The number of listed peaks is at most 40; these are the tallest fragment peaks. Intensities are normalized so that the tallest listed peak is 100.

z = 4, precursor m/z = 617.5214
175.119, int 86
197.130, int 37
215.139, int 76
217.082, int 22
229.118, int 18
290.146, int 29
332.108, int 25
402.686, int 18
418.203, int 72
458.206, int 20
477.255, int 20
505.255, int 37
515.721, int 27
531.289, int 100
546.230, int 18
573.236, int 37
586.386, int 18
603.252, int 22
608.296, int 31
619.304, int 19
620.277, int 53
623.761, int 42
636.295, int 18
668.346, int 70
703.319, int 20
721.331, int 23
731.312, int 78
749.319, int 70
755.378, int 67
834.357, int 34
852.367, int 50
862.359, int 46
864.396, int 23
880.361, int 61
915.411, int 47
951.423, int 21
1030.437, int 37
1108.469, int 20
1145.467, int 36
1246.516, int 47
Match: EDYRGQMVEITDDC(cam)SHLQDR (99%)
PTMs: carbamidomethylation on C14 | Calculated mass: 2466.0540 Da | Error: +1.0 ppm | Share of listed intensity explained: 83% | Bonds covered: 13 of 19 | Observed mass: 2466.056 Da | Order not fixed by the main ion series: E1-Q6, V8-E9
What each peak is: 175.119 [y1] | 290.146 [y2] | 418.203 [y3] | 531.289 [y4] | 668.346 [y5] | 755.378 [y6] | 915.411 [y7] | 458.206 [y7 2+] | 1030.437 [y8] | 515.721 [y8 2+] | 1145.467 [y9] | 573.236 [y9 2+] | 1246.516 [y10] | 623.761 [y10 2+] | 749.319 [b6] | 880.361 [b7] | 1108.469 [b9] | 546.230 [b4-H2O] | 603.252 [b5-H2O] | 731.312 [b6-H2O] | 862.359 [b7-H2O] | 217.082 [a2] | 721.331 [a6] | 852.367 [a7] | 197.130 [int. IT-H2O] | 215.139 [int. IT] | 229.118 [int. VE] | 332.108 [int. TDD] | 505.255 [int. YRGQ]

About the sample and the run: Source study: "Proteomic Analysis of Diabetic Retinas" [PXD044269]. Organism of origin: Mus musculus. Retina lysates in T-PER, SDS-PAGE with lanes cut into 3 fractions, in-gel trypsin digestion; nano-LC on a C18 column coupled to a Q Exactive HF-X, top-18 data-dependent MS2. The sample: strain: C57BL/6J; material: retina; extract: global proteome (no glycan enrichment). The protease used was trypsin. Ions fragmented via HCD.